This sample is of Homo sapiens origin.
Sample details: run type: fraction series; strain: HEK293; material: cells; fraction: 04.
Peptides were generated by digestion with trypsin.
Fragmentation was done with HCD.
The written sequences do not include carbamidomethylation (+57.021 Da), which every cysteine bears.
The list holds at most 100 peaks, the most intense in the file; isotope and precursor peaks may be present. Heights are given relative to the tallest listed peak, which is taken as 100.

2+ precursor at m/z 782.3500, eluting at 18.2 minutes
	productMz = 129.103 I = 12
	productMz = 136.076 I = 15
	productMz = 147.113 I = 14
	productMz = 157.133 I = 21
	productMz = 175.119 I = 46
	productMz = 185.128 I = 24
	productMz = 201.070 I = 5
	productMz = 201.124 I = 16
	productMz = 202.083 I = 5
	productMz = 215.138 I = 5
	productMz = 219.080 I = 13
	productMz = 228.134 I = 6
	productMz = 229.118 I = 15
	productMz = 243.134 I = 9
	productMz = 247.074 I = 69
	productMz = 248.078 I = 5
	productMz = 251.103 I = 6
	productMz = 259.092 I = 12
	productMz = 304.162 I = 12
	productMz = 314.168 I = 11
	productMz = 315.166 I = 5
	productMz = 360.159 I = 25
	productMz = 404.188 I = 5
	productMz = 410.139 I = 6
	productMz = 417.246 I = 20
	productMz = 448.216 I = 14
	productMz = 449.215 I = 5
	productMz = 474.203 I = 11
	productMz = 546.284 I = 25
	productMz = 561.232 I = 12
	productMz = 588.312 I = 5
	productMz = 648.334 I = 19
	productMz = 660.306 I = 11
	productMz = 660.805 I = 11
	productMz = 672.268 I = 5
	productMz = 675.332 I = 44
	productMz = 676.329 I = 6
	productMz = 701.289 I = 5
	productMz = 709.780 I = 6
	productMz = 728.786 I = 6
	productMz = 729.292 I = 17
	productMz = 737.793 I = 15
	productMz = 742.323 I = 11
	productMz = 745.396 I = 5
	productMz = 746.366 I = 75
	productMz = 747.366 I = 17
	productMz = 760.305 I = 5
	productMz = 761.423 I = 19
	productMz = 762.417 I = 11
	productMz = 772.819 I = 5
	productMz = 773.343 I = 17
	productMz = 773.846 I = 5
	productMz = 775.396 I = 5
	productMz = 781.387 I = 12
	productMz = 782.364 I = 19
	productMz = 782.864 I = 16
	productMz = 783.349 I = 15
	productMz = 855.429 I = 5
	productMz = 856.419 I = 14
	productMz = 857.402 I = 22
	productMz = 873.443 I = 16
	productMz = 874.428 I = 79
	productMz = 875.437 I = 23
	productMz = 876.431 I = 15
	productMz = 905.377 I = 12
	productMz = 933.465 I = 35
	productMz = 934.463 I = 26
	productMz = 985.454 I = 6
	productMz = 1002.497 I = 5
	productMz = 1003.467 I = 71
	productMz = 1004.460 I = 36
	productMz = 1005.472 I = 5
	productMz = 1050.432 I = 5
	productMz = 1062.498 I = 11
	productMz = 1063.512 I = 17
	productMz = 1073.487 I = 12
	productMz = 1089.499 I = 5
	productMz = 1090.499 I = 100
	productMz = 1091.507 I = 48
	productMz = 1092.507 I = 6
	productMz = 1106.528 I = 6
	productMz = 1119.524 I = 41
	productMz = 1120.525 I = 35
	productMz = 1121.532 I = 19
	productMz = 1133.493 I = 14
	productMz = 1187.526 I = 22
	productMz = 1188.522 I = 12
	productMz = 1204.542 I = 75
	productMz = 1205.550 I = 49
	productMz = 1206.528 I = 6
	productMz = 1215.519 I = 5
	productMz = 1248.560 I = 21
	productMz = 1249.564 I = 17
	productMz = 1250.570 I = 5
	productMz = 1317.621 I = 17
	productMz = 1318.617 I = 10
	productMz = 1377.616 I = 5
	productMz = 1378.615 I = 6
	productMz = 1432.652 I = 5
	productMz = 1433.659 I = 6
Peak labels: 175.119 = y1; 304.162 = y2; 417.246 = y3; 546.284 = y4; 675.332 = y5; 746.366 = y6; 874.428 = y7; 1003.467 = y8; 1090.499 = y9; 1204.542 = y10; 1317.621 = y11; 1432.652 = y12; 247.074 = b2; 360.159 = b3; 474.203 = b4; 561.232 = b5; 856.419 = y7-H2O; 857.402 = y7-NH3; 985.454 = y8-H2O; 1187.526 = y10-NH3; 672.268 = b6-H2O; 219.080 = a2; 773.343 = prec-H2O^2+; 201.124 = internal DL-CO; 202.083 = internal NS; 215.138 = internal Q(+0.98)L-CO; 228.134 = internal LN; 229.118 = internal DL; 243.134 = internal Q(+0.98)L; 259.092 = internal EQ(+0.98); 315.166 = internal LNS; 248.078 = b2 M+1; 676.329 = y5 M+1; 747.366 = y6 M+1; 773.846 = prec-H2O^2+ M+1; 875.437 = y7 M+1; 1091.507 = y9 M+1; 1092.507 = y9 M+2; 1188.522 = y10-NH3 M+1; 1205.550 = y10 M+1; 1318.617 = y11 M+1; 1433.659 = y12 M+1
Best match: MDLNSEQAEQ(+0.98)LER
Confidence: secure, 99%
Lower-ranked matches: none found
Chemical formula: C62H102N18O27S; Monoisotopic mass: 1562.6883 Da; Measured neutral mass: 1562.685 Da; Stretches of unproven order: none